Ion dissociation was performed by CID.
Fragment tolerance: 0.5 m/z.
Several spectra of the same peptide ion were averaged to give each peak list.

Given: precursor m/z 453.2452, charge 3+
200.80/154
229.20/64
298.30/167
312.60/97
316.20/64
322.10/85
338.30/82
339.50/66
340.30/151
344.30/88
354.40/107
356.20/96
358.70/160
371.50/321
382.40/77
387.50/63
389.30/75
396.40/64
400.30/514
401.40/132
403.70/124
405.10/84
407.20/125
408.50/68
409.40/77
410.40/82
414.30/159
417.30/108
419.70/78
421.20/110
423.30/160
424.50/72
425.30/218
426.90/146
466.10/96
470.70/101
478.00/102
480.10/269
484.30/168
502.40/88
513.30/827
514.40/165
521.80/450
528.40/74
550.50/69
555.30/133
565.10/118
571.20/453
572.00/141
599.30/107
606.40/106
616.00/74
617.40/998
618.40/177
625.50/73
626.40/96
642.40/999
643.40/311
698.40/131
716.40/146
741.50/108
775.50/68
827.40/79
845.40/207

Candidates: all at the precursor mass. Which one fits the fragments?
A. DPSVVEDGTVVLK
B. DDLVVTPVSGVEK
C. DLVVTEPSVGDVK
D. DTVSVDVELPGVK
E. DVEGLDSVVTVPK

D, DTVSVDVELPGVK.

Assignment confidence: near certain
What each peak is:
ion	m/z
y4²⁺	200.80
y2-NH3	229.20
b3	316.20
b7²⁺	358.70
y7²⁺	371.50
y4	400.30
y4 iso1	401.40
b8-H2O²⁺	414.30
b8²⁺	423.30
b5-H2O	484.30
b5	502.40
y5	513.30
y5 iso1	514.40
y10²⁺	521.80
b10²⁺	528.40
y11²⁺	571.20
b6-H2O	599.30
b12²⁺	606.40
b6	617.40
b6 iso1	618.40
y6	642.40
y6 iso1	643.40
b7-H2O	698.40
b7	716.40
y7	741.50
b8-H2O	827.40
b8	845.40